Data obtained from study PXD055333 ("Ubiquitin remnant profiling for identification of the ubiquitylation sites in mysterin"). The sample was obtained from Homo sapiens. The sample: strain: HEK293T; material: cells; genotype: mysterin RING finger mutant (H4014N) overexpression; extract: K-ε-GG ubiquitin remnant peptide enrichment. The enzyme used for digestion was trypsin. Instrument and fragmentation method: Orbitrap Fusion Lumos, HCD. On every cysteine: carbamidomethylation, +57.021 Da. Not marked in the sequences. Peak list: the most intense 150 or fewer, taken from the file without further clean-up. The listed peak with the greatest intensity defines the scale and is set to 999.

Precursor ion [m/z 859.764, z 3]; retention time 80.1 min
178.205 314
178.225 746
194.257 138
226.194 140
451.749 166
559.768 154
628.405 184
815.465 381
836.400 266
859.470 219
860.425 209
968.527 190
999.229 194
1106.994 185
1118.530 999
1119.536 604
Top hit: K(gg)QPAGNYSLSSVLPNAPDMAQFK
ID confidence: uncertain
Not ruled out: none
Fragment ions:
ion	m/z
y10²⁺	559.768
y7	836.400
y10	1118.530
y10 isotope	1119.536